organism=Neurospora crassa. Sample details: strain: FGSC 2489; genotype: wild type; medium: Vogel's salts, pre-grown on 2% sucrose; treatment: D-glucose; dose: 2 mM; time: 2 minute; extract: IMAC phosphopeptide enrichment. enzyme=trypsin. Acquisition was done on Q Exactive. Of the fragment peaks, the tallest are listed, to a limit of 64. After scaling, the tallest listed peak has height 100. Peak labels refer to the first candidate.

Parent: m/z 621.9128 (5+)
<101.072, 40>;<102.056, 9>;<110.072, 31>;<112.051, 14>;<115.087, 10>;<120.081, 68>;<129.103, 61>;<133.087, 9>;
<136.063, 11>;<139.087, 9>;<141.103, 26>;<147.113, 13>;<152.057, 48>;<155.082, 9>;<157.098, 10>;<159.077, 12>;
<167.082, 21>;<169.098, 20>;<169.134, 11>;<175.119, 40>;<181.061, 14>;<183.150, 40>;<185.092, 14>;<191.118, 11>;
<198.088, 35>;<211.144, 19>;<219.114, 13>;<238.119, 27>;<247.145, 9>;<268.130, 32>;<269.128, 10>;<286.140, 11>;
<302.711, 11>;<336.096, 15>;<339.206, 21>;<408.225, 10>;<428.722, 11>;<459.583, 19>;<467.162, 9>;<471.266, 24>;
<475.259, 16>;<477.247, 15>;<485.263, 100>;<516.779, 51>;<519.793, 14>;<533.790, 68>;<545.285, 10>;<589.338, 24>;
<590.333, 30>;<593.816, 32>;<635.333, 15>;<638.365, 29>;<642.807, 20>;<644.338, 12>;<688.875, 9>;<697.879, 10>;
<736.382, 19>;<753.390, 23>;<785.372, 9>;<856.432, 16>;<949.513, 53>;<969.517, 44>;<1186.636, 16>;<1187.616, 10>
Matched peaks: y1 +R = 175.119, y5 = 638.365, y6 +D = 753.390, y8 +PV = 949.513, y8^2+ = 475.259, y11^2+ +PGT(ph) = 642.807, y14^2+ +PST = 785.372, b8 = 856.432, b8^2+ = 428.722, b9 +L = 969.517, b9^2+ = 485.263, b10^2+ +P = 533.790, b11^2+ +I = 590.333, b13^2+ +QS = 697.879, y9-H3PO4^2+ = 516.779, y11-H3PO4 = 1186.636, y11-H3PO4^2+ = 593.816, y12-H3PO4^2+ = 644.338, y14-H3PO4^2+ = 736.382, b3-H2O^2+ = 141.103, b13-H2O^2+ = 688.875, internal-PG = 155.082, internal-PS-CO = 157.098, internal-SA = 159.077, internal-PS-H2O = 167.082, internal-AP = 169.098, internal-LP-CO = 183.150, internal-PS = 185.092, internal-LP = 211.144, internal-PST-H2O = 268.130, internal-PST = 286.140, internal-PGT(ph) = 336.096, internal-PIQ = 339.206, immonium Q = 101.072, immonium E = 102.056, immonium H = 110.072, immonium F = 120.081
Proposed sequence: KLGHSEFGLPIQSAAPSTPGT(ph)PVDSTFKR, confident, 99%
Share of listed intensity explained: 68% | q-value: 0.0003 | Source protein: Acetyl-CoA carboxylase (NCU08535, Q7SBL5) | Protein positions: 1133-1161 | Order not shown by the fragments: K1-G8, Q12-S13, P16-T18, P19-T21, P22-V23, S25-K28